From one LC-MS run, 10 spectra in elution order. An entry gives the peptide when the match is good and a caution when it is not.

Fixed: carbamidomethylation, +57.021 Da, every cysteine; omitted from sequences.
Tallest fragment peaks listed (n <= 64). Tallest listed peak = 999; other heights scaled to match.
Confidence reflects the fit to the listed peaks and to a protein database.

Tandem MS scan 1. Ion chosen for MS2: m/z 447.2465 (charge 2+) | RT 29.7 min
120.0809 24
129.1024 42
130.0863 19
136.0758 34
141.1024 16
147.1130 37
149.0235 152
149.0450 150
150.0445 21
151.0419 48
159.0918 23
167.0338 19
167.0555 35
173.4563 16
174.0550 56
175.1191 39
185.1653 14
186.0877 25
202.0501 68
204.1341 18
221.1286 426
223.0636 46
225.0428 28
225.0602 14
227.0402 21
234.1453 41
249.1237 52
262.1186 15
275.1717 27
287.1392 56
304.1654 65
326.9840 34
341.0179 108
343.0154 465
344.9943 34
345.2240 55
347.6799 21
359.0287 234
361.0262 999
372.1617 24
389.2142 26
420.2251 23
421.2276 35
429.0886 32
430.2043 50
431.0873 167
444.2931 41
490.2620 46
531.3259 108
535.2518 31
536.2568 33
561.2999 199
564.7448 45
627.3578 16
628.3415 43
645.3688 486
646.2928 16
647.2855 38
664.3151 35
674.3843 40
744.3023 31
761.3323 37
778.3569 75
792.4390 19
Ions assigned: imm F (120.0809), y1 (175.1191), a2 (221.1286), b2 (249.1237), y3 (345.2240), y4 (444.2931), y5 (531.3259), y6-H2O (627.3578), y6-NH3 (628.3415), y6 (645.3688), y7 (792.4390)
Interpretation: TFNSVAVR, 0.95
Molecular formula: C39H64N12O12
Monoisotopic mass: 892.4767 Da
Error: +2.0 ppm
Intensity explained: 25%

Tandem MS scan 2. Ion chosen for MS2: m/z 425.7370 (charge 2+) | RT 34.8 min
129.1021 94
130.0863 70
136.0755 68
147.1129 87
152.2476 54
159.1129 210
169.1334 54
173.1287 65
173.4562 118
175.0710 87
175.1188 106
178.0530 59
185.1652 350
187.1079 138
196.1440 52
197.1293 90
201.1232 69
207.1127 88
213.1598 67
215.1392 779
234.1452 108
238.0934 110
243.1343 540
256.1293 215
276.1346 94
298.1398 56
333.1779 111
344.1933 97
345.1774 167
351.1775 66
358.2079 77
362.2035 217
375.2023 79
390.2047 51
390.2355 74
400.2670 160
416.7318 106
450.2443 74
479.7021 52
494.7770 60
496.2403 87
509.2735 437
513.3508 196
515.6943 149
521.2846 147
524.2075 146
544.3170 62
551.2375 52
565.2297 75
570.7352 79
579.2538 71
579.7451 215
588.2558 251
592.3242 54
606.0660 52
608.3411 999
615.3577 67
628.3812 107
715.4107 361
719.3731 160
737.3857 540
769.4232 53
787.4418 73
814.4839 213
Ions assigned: y1-H2O (129.1021), y1-NH3 (130.0863), y1 (147.1129), a2 (215.1392), y2 (234.1452), b2 (243.1343), int FQ (276.1346), y3-H2O (344.1933), y3-NH3 (345.1774), y3 (362.2035), int VFQ (375.2023), p-H2O++ (416.7318), y4 (509.2735), y5 (608.3411), y6-H2O (719.3731), y6 (737.3857)
Interpretation: LEVFQSK, 0.98
Molecular formula: C39H63N9O12
Monoisotopic mass: 849.4596 Da
Error: -0.2 ppm
Intensity explained: 46%

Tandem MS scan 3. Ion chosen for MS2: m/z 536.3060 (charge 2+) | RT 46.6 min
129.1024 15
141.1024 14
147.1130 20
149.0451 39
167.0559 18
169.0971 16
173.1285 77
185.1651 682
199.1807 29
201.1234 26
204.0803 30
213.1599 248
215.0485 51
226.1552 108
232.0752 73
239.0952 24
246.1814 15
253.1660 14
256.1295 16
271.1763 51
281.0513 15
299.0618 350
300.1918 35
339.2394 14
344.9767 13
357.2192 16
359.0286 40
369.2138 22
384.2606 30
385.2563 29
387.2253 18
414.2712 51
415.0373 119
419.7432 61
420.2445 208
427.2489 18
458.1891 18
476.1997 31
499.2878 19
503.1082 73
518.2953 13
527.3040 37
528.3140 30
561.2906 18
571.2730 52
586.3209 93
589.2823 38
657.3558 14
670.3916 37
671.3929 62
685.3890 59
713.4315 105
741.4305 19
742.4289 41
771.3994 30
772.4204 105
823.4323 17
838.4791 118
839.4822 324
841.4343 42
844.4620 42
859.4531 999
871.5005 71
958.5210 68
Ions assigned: no ion series assigned
Interpretation: unknown

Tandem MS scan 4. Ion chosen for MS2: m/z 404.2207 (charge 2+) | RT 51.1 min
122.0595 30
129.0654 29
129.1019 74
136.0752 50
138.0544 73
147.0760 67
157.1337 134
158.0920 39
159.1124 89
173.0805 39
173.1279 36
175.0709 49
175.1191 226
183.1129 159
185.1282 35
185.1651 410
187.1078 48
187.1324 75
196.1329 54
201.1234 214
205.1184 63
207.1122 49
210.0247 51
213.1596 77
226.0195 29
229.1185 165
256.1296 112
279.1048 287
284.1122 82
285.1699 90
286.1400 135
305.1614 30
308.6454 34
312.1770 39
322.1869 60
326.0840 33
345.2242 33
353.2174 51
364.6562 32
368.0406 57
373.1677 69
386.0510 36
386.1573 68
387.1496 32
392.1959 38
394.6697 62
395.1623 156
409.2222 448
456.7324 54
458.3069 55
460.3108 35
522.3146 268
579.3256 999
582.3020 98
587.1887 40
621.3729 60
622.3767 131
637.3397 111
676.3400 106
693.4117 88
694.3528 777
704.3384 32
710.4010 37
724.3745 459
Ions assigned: y1-NH3 (158.0920), y1 (175.1191), a2 (201.1234), b2 (229.1185), b3 (286.1400), y2-NH3 (305.1614), y2 (322.1869), y3-NH3 (392.1959), y3 (409.2222), y5 (579.3256), y6-H2O (676.3400), y6 (694.3528)
Interpretation: LDGISFR, 0.95
Molecular formula: C36H58N10O11
Monoisotopic mass: 806.4287 Da
Error: -2.2 ppm
Intensity explained: 42%

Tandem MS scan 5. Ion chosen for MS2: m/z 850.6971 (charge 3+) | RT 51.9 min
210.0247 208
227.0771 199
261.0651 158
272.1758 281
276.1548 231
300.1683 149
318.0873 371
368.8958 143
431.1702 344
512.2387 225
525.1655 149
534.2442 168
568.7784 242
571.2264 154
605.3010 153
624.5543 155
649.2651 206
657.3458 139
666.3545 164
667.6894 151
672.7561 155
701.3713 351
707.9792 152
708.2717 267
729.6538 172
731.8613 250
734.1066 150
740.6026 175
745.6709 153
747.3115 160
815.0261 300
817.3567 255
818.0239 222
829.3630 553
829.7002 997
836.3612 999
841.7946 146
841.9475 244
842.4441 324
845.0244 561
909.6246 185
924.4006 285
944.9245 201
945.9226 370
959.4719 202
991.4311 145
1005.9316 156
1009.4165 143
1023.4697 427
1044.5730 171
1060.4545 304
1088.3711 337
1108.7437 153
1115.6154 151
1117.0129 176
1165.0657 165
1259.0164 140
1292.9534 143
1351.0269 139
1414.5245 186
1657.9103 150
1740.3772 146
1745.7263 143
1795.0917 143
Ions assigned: no ion series assigned
Interpretation: unidentified

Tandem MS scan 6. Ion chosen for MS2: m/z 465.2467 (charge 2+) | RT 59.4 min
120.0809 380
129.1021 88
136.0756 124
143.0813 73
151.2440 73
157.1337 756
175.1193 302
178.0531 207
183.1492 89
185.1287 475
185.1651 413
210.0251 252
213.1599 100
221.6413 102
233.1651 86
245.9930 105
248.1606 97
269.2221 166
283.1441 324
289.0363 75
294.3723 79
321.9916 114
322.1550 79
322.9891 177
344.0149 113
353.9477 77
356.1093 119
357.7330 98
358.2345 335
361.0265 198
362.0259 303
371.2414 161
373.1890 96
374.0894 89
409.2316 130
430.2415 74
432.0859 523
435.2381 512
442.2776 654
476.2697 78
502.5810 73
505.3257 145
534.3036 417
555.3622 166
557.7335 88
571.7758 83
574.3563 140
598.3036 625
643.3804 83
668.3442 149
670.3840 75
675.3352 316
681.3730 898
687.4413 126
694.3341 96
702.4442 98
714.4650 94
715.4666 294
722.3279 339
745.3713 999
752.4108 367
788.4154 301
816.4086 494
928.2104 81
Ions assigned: imm F (120.0809), imm Y (136.0756), a2 (157.1337), y1 (175.1193), b2 (185.1287), y2 (322.1550), y3-CH4SO (371.2414), y5++ (373.1890), y3 (435.2381), y4-CH4SO (534.3036), y4 (598.3036), y5-CH4SO (681.3730), y5 (745.3713), y6-CH4SO (752.4108), y6 (816.4086)
Interpretation: LAFYLM[+15.9949]R, 0.90
Molecular formula: C44H68N10O10S
Monoisotopic mass: 928.4841 Da
Error: -5.6 ppm
Intensity explained: 45%

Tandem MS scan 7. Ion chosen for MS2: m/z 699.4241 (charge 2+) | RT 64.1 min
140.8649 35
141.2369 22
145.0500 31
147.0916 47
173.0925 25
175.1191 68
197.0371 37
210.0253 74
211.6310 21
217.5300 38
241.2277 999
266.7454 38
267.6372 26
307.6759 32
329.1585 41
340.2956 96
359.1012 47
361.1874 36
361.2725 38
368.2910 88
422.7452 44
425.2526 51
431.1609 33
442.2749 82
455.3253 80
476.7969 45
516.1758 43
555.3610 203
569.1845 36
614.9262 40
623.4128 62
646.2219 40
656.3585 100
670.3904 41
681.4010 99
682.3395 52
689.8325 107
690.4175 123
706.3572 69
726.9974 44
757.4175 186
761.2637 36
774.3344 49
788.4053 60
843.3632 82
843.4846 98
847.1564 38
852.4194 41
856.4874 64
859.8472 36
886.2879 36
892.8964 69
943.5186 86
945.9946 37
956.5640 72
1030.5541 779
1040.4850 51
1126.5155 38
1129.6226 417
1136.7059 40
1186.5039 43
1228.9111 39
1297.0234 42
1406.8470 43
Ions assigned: no ion series assigned
Interpretation: no peptide assigned

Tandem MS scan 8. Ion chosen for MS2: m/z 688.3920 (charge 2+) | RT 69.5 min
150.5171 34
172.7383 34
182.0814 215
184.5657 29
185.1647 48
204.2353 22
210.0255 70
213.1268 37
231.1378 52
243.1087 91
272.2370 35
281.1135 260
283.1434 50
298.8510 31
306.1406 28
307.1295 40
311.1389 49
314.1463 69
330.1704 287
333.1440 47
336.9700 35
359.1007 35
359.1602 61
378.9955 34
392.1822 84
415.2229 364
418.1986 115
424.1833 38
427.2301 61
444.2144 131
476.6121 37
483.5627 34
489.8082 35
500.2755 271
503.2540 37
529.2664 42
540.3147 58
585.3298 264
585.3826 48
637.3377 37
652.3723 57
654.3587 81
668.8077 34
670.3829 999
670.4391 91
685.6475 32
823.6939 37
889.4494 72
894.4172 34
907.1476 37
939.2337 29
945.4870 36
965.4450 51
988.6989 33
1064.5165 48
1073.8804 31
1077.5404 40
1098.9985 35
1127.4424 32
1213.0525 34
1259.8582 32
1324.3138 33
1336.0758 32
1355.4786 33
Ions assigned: no ion series assigned
Interpretation: none found

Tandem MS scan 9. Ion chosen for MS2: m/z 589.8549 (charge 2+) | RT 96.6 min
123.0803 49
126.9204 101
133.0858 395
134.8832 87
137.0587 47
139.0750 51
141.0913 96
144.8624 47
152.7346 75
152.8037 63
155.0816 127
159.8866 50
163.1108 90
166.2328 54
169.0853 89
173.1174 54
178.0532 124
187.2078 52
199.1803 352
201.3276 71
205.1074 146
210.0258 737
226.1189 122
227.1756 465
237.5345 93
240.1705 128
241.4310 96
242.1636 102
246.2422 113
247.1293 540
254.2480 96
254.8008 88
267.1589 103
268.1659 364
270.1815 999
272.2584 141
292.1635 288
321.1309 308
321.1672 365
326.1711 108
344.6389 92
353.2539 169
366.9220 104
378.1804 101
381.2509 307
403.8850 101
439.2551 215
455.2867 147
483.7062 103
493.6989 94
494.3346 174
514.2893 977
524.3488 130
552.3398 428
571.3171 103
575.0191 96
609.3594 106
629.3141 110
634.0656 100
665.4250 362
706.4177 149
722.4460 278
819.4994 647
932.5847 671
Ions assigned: a2 (199.1803), b2 (227.1756), y2 (247.1293), int IPG (268.1659), int IDP (326.1711), int IPGL (381.2509), int IIDP (439.2551), b4 (455.2867), y5 (514.2893), a5 (524.3488), b5 (552.3398), y6-H2O (609.3594), b6 (665.4250), y7-H2O (706.4177), b8 (819.4994), b9 (932.5847)
Interpretation: IIIDPIPGLLD, 0.85
Molecular formula: C56H95N11O16
Monoisotopic mass: 1177.6958 Da
Error: -0.5 ppm
Intensity explained: 45%

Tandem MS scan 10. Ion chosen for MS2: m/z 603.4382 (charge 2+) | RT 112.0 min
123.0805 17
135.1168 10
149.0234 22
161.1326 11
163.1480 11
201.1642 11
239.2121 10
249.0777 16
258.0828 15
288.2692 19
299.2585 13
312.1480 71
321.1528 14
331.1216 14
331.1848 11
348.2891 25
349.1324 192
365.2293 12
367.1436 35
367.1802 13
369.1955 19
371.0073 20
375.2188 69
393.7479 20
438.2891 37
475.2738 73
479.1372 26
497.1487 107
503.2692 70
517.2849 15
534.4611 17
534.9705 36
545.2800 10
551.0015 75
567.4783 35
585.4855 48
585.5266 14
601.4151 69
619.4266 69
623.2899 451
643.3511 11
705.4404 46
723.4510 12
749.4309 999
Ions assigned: no ion series assigned
Interpretation: none found

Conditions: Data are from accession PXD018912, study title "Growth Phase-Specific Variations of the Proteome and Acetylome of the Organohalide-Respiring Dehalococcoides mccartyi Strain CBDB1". The sample analysed here came from Dehalococcoides mccartyi CBDB1. Urea lysis with freeze/thaw and sonication, DTT/IAA, trypsin digestion, C18 desalting; acetyl-lysine peptides enriched with PTMScan antibody beads; nanoLC C18 100 min gradient, Orbitrap Fusion or Q Exactive HF, HCD data-dependent acquisition. Recorded for this sample: strain: CBDB1; material: cells; medium: carbonate-buffered synthetic medium with acetate, hydrogen and 1,2,3-trichlorobenzene. The protease used was trypsin.